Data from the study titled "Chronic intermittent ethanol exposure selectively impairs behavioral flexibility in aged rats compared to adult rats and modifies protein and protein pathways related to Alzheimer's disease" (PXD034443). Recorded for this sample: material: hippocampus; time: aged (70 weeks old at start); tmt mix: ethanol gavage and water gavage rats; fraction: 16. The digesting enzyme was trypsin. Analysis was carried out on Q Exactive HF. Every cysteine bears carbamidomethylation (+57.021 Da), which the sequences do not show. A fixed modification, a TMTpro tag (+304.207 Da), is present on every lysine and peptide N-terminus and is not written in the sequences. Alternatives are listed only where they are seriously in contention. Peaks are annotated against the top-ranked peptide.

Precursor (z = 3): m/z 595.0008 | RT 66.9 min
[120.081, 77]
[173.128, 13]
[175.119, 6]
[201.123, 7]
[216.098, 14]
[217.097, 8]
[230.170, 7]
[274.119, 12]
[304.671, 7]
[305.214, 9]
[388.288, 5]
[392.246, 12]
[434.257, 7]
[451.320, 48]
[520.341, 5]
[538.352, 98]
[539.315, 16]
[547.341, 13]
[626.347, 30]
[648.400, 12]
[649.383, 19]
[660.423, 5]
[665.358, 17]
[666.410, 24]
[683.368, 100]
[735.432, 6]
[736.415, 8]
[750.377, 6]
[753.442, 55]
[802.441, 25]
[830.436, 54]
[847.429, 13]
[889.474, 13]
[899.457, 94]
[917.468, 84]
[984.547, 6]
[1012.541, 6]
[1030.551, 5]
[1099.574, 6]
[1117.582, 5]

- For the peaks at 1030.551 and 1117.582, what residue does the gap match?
  gap=87.031; residue=serine (S); residue mass=87.032

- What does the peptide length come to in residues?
  11 residues long.

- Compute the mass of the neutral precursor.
  The expression (m/z − 1.00728) × 3 evaluates to 1781.981 Da.

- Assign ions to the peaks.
  y1	451.320
y2	538.352
y3	666.410
y4	753.442
b1	392.246
b2	539.315
b3	626.347
b4	683.368
b5	830.436
b6	917.468
b7	1030.551
b8	1117.582
y2-H2O	520.341
y3-H2O	648.400
y3-NH3	649.383
y4-H2O	735.432
y4-NH3	736.415
b4-H2O	665.358
b6-H2O	899.457
b7-H2O	1012.541
b8-H2O	1099.574
a5	802.441
a6	889.474
int(SI-CO)	173.128
int(SI)	201.123
int(SQ)	216.098
imm F	120.081
cleaved tag	305.214

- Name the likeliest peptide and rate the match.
  SFSGFSISQSK [confident]

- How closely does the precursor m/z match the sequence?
  The m/z calculates to 595.0009, so the error is -0.2 ppm.

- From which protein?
  Potassium voltage-gated channel subfamily KQT member 2 (Kcnq2, O88943), residues 781 to 791.